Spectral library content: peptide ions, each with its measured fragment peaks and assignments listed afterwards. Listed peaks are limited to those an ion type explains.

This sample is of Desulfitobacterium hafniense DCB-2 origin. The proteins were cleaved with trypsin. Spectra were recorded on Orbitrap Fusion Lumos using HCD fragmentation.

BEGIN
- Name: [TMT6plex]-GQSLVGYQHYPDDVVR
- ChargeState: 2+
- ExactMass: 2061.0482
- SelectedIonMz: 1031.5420
1348.638 <584> "y11"
1199.648 <476> "b9"
1062.587 <874> "b8"
1034.591 <214> "a8"
1000.493 <263> "y8"
934.529 <445> "b7"
906.532 <249> "a7"
863.434 <560> "y7"
771.464 <455> "b6"
714.442 <533> "b5"
700.368 <609> "y6"
686.446 <227> "a5"
615.373 <999> "b4"
587.379 <449> "a4"
502.288 <714> "b3"
488.287 <942> "y4"
486.214 <219> "internal-GYQH"
474.291 <365> "a3"
415.255 <181> "b2"
387.261 <268> "a2"
373.259 <786> "y3"
328.117 <343> "internal-PDD"
301.132 <217> "internal-HY"
287.194 <206> "b1"
230.172 <420> "whole tag"
175.121 <562> "y1"
110.072 <442> "immonium H"
END
Confidence: 99%

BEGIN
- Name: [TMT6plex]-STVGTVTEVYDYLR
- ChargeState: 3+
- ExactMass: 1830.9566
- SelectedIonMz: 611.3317
1058.523 <357> "y8"
1004.554 <106> "b8"
986.544 <49> "b8-H2O"
957.474 <262> "y7"
939.464 <60> "y7-H2O"
875.511 <85> "b7"
857.500 <160> "b7-H2O"
828.431 <451> "y6"
774.462 <219> "b6"
756.451 <71> "b6-H2O"
746.467 <78> "a6"
729.362 <704> "y5"
712.336 <45> "y5-NH3"
675.393 <999> "b5"
657.383 <541> "b5-H2O"
647.398 <298> "a5"
574.345 <659> "b4"
566.298 <271> "y4"
549.271 <42> "y4-NH3"
517.323 <402> "b3"
489.328 <134> "a3"
451.270 <686> "y3"
442.165 <81> "internal-YDY"
434.244 <84> "y3-NH3"
418.254 <371> "b2"
400.243 <48> "b2-H2O"
390.259 <63> "a2"
378.169 <101> "internal-VYD"
330.169 <48> "internal-VTE"
317.205 <107> "b1"
288.205 <86> "y2"
279.100 <196> "internal-YD"
277.157 <50> "internal-YL"
271.179 <131> "y2-NH3"
251.105 <104> "internal-YD-CO"
249.162 <96> "internal-YL-CO"
231.100 <266> "internal-TE"
230.172 <163> "whole tag"
213.089 <57> "internal-TE-H2O"
203.104 <181> "internal-TE-CO"
201.125 <131> "internal-TV"
183.114 <125> "internal-TV-H2O"
175.120 <412> "y1"
173.130 <74> "internal-TV-CO"
158.094 <78> "y1-NH3"
136.077 <386> "immonium Y"
102.056 <81> "immonium E"
END
Confidence: 99%